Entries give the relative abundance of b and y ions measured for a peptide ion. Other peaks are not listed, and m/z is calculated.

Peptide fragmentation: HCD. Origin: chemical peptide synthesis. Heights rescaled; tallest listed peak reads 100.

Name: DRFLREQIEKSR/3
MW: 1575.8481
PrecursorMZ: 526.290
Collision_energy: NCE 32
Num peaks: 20
175.119 69 y1
262.151 12 y2
272.135 19 b2
344.698 19 b5^2+
390.246 37 y3
409.219 19 b6^2+
419.204 6 b3
473.249 12 b7^2+
519.289 50 y4
523.291 25 y8^2+
529.791 6 b8^2+
532.288 12 b4
579.833 25 y9^2+
594.312 37 b9^2+
632.373 25 y5
653.367 100 y10^2+
658.359 19 b10^2+
701.875 25 b11^2+
760.431 12 y6
889.474 12 y7

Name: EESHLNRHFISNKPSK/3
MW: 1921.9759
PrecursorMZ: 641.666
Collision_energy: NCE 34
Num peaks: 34
147.113 27 y1
234.145 30 y2
259.092 15 b2
331.198 100 y3
387.229 2 y7^2+
433.709 4 b7^2+
459.293 9 y4
460.764 3 y8^2+
483.183 12 b4
502.239 28 b8^2+
529.293 6 y9^2+
575.773 20 b9^2+
596.267 8 b5
607.344 6 y10^2+
632.315 14 b10^2+
660.367 32 y6
664.365 35 y11^2+
675.831 4 b11^2+
720.907 53 y12^2+
732.853 17 b12^2+
773.452 30 y7
789.437 17 y13^2+
796.900 23 b13^2+
832.953 30 y14^2+
845.426 4 b14^2+
866.411 12 b7
888.942 9 b15^2+
897.474 5 y15^2+
920.520 15 y8
1003.470 12 b8
1057.579 5 y9
1150.539 4 b9
1263.623 4 b10
1464.698 3 b12

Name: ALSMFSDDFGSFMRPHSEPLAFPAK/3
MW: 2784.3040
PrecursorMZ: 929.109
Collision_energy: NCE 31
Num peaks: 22
147.113 25 y1
185.128 39 b2
218.150 15 y2
272.160 52 b3
315.203 100 y3
462.271 33 y4
533.308 11 y5
740.890 3 y13^2+
743.445 16 y7
752.328 3 b7
857.940 3 y15^2+
886.451 10 y16^2+
959.985 14 y17^2+
1017.499 9 y18^2+
1070.467 5 b19^2+
1075.012 7 y19^2+
1118.528 19 y20^2+
1162.527 4 b21^2+
1192.062 16 y21^2+
1193.631 5 y11
1257.583 6 y22^2+
1301.099 5 y23^2+

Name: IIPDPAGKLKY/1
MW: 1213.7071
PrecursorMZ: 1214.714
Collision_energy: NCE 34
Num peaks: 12
227.175 9 b2
310.176 15 y2
423.260 6 y3
551.355 9 y4
608.377 18 y5
776.466 100 y7
792.461 8 b8
891.493 2 y8
905.545 7 b9
988.546 31 y9
1033.641 2 b10
1101.630 3 y10

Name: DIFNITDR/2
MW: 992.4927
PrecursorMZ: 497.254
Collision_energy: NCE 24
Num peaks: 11
175.119 4 y1
229.118 40 b2
290.146 4 y2
376.187 7 b3
383.198 23 y6^2+
391.194 32 y3
490.230 6 b4
504.278 21 y4
603.314 3 b5
618.321 43 y5
765.389 100 y6

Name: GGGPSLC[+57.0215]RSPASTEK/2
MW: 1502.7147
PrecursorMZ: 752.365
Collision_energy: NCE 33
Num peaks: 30
147.113 100 y1
269.124 10 b4
276.155 58 y2
356.156 8 b5
377.203 57 y3
436.706 6 b9^2+
464.235 62 y4
469.241 13 b6
485.232 9 b10^2+
520.751 25 b11^2+
535.272 10 y5
564.267 14 b12^2+
574.790 7 y10^2+
614.791 10 b13^2+
632.325 41 y6
666.832 60 y12^2+
679.312 11 b14^2+
695.343 57 y13^2+
719.357 25 y7
723.854 17 y14^2+
785.372 36 b8
872.404 50 b9
875.458 17 y8
1035.489 57 y9
1040.494 98 b11
1127.526 60 b12
1148.573 19 y10
1228.574 47 b13
1235.605 14 y11
1357.616 77 b14

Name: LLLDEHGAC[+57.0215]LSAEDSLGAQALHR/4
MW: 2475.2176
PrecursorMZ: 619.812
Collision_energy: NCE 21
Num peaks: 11
227.175 22 b2
505.242 2 b9^2+
598.805 2 y11^2+
634.323 5 y12^2+
674.653 4 y19^3+
677.839 8 y13^2+
712.996 12 y20^3+
734.381 2 y14^2+
750.690 100 y21^3+
752.416 2 y7
788.385 13 y22^3+

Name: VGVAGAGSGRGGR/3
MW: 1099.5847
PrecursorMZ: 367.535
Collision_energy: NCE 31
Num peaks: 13
157.097 13 b2
175.119 11 y1
256.166 5 b3
289.162 3 y3
323.673 4 y7^2+
359.191 5 y8^2+
387.702 47 y9^2+
423.220 100 y10^2+
472.755 23 y11^2+
501.265 87 y12^2+
646.338 2 y7
774.397 2 y9
845.434 3 y10

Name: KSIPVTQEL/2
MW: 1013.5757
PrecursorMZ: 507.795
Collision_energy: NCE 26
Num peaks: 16
132.102 53 y1
216.134 5 b2
261.145 18 y2
313.697 4 b6^2+
329.218 84 b3
377.727 3 b7^2+
389.203 10 y3
442.248 16 b8^2+
490.251 22 y4
525.340 60 b5
589.319 3 y5
626.387 27 b6
686.372 100 y6
754.446 60 b7
799.456 2 y7
883.488 70 b8

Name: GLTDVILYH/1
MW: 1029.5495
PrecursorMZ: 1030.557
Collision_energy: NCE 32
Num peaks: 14
156.077 100 y1
171.113 13 b2
272.160 11 b3
319.140 86 y2
387.187 46 b4
432.224 53 y3
486.256 95 b5
545.308 20 y4
599.340 61 b6
644.377 7 y5
712.424 15 b7
759.404 2 y6
860.451 1 y7
875.487 4 b8

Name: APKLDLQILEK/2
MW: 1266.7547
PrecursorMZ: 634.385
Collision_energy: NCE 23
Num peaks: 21
147.113 8 y1
169.097 11 b2
276.155 9 y2
297.192 19 b3
389.239 7 y3
410.276 18 b4
502.324 2 y4
525.303 8 b5
550.340 100 y9^2+
561.332 2 b10^2+
598.866 46 y10^2+
630.382 2 y5
638.387 4 b6
743.466 10 y6
766.446 2 b7
858.493 27 y7
879.530 7 b8
971.577 34 y8
992.614 10 b9
1099.672 16 y9
1121.656 11 b10